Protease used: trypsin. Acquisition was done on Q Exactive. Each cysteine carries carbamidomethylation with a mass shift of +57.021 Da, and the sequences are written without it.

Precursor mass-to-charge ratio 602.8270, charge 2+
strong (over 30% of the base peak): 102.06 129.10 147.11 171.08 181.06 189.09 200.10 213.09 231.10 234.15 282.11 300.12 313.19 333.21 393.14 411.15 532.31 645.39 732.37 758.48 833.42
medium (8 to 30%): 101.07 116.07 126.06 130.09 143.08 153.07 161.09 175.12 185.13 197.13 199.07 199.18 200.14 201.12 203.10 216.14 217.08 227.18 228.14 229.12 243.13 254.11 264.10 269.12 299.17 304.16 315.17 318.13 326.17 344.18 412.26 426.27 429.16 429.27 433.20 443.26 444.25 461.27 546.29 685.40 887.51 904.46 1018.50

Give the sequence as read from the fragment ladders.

The precursor at m/z 602.8270, charge 2+, has a neutral mass of 1203.639 Da.

y ions in order from the C-terminus, measured from water plus a proton (19.018):
y1 147.11: +128.09 = K
y2 234.15: +87.04 = S
y3 333.21: +99.06 = V
y4 461.27: +128.06 = Q
y5 532.31: +71.04 = A
y6 645.39: +113.08 = L/I
y7 758.48: +113.09 = L/I
Mass difference, last y ion to MH+: 446.17 = an unassigned stretch

With a proton (1.007) as the starting point, the b ladder from the N-terminus reads:
b2 217.08: +216.07 = a gap consistent with D + T, or E + S
b3 318.13: +101.05 = T

Between the cleavages of b 318.13 and y 758.48, by the precursor mass: 129.04 = E

Reading, N- to C-terminus: [216.07]TELLAQVSK (unresolved stretches are given as masses). I and L are not distinguished.

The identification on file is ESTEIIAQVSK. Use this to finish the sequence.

216.07 Da is ES, whose residues add up to 216.075.
Peptide mass: 1203.635 Da (calculated).

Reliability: 99%
Peak annotations:
  101.07 immonium Q
  102.06 a1+
  129.10 y1-H2O+
  130.09 y1-NH3+
  147.11 y1+
  185.13 int IA
  189.09 a2+
  199.07 b2-H2O+
  199.18 int II-CO
  200.10 int AQ
  200.14 int QV-CO
  203.10 int TE-CO
  213.09 int TE-H2O
  216.14 y2-H2O+
  217.08 b2+
  227.18 int II
  228.14 int QV
  231.10 int TE
  234.15 y2+
  243.13 int EI
  299.17 int AQV
  300.12 b3-H2O+
  313.19 int IAQ
  315.17 int QVS
  318.13 b3+
  326.17 int TEI-H2O
  333.21 y3+
  344.18 int TEI
  412.26 int IAQV
  426.27 int IIAQ
  429.16 b4-H2O+
  443.26 y4-H2O+
  444.25 y4-NH3+
  461.27 y4+
  532.31 y5+
  645.39 y6+
  758.48 y7+
Another precursor seems to contribute: STNATWIEER [z=2] - y1+ 175.12, y2+ 304.16, y3+ 433.20, y4+ 546.29, y5+ 732.37, y6+ 833.42, y7+ 904.46, y8+ 1018.50